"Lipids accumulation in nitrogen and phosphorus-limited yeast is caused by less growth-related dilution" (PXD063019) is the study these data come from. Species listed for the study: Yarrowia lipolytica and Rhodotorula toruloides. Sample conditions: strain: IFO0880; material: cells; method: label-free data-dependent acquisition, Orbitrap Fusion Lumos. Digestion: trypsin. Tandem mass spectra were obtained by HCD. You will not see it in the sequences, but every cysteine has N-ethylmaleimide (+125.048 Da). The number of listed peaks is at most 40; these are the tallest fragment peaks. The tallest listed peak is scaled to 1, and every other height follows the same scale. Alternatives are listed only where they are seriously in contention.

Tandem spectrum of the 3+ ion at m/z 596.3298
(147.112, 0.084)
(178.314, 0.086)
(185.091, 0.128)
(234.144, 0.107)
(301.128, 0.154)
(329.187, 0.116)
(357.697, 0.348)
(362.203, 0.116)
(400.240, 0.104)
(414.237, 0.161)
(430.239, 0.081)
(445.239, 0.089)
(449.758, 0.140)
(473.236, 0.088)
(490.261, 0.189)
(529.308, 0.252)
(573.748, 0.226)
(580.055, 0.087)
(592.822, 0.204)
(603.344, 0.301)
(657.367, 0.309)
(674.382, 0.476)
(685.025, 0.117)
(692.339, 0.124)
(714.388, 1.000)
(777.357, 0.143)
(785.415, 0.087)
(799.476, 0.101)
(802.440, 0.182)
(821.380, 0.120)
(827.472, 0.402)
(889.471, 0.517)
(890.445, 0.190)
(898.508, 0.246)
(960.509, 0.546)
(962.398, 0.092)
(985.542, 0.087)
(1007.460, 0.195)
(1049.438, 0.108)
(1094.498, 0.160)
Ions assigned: 147.11 is y1, 234.14 is y2, 357.70 is b7²⁺, 362.20 is y3, 414.24 is b8²⁺, 430.24 is b4, 445.24 is y8²⁺, 449.76 is b9²⁺, 473.24 is y4-NH3, 490.26 is y4, 529.31 is b5, 592.82 is b12²⁺, 603.34 is y5, 657.37 is b6, 674.38 is y6, 714.39 is b7, 785.42 is y7-NH3, 799.48 is a8, 802.44 is y7, 827.47 is b8, 889.47 is y8, 898.51 is b9, 960.51 is y9, 985.54 is b10
Match: RATTVQGIASQAIQQSK
Probability correct: 0.99
Modified residues: none
Calculated monoisotopic mass: 1785.9697 Da
Precursor error: -1.2 ppm
Share of listed intensity explained: 74%
Bond coverage: 13 of 16
Measured neutral mass: 1785.968 Da
Order not shown by the fragments: R1-T4